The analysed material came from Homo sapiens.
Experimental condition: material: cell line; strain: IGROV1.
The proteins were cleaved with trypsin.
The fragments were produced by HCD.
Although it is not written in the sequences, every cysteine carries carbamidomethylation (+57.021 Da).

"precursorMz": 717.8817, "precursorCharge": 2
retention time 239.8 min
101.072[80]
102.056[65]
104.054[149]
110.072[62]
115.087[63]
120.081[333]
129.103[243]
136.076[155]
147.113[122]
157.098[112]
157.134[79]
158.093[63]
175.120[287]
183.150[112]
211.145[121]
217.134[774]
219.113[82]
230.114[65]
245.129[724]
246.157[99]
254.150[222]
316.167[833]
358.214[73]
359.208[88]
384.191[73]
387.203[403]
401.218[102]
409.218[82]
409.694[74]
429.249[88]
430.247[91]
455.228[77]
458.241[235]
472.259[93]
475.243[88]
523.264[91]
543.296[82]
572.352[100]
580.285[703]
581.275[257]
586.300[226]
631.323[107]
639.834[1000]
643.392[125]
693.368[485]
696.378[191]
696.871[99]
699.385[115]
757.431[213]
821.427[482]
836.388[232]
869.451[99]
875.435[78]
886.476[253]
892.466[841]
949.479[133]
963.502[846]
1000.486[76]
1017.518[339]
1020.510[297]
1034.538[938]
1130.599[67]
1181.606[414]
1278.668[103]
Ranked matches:
1) [Carbamyl]-LPFAAAQIGNSFR (0.99)
Elemental formula: C65H99N19O18 | Mass error: +5.1 ppm | Explained intensity: 74% | Bond coverage: 11 of 12 | Neutral mass: 1433.749 Da
Fragment annotation:
m/z 175.12: y1
m/z 409.22: y3
m/z 523.26: y4
m/z 580.29: y5
m/z 693.37: y6
m/z 821.43: y7
m/z 892.47: y8
m/z 963.50: y9
m/z 1034.54: y10
m/z 1181.61: y11
m/z 1278.67: y12
m/z 639.83: y12++
m/z 157.10: b1
m/z 254.15: b2
m/z 401.22: b3
m/z 472.26: b4
m/z 543.30: b5
m/z 158.09: y1-NH3
m/z 875.44: y8-NH3
m/z 1017.52: y10-NH3
m/z 631.32: y12-NH3++
m/z 129.10: a1
m/z 217.13: internal-PF-CO
m/z 219.11: internal-FA
m/z 245.13: internal-PF
m/z 316.17: internal-PFA
m/z 387.20: internal-PFAA
m/z 458.24: internal-PFAAA
m/z 586.30: internal-PFAAAQ
m/z 101.07: immonium Q
m/z 120.08: immonium F